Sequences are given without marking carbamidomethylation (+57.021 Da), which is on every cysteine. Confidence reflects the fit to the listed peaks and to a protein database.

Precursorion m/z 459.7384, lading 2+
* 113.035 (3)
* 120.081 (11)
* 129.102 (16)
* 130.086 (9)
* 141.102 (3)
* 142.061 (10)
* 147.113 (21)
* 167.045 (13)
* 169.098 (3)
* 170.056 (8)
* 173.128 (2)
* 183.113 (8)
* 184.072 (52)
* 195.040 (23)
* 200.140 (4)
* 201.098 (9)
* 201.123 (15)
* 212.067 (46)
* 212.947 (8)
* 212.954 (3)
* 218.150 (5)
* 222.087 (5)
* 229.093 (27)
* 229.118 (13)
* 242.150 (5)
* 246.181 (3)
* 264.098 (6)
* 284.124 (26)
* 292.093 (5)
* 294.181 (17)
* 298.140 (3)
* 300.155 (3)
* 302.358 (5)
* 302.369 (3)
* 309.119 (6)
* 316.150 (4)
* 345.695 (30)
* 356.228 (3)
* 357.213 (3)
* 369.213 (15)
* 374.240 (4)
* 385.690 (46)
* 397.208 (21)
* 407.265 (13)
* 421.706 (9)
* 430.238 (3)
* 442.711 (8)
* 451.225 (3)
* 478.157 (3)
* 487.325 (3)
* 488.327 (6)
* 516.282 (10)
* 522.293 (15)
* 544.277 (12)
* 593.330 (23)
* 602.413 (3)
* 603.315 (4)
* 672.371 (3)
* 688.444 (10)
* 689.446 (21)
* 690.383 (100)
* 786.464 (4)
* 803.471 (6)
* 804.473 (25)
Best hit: NNPADLFK (secure)
Mods: none | Elemental formula: C41H63N11O13 | Theoretical neutral mass: 917.4607 Da | Matched intensity: 55% | Backbone bonds with an ion: 6 of 7 | Neutral mass: 917.462 Da | Order taken from the database: none
Peak identities: 147.113 = y1, 294.181 = y2, 407.265 = y3, 522.293 = y4, 593.330 = y5, 690.383 = y6, 345.695 = y6^2+, 229.093 = b2, 129.102 = y1-18, 130.086 = y1-17, 672.371 = y6-18, 212.067 = b2-17, 309.119 = b3-17, 201.098 = a2, 451.225 = precursor-17^2+, 141.102 = internal-PA-28, 169.098 = internal-PA, 201.123 = internal-DL-28, 229.118 = internal-DL, 284.124 = internal-PAD, 300.155 = internal-ADL, 397.208 = internal-PADL, 544.277 = internal-PADLF, 120.081 = imm. F

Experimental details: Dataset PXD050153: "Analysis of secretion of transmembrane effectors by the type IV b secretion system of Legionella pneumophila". Source organism: Legionella pneumophila. Digestion of the proteins employed trypsin. Spectra were acquired by HCD fragmentation; the instrument was Q Exactive.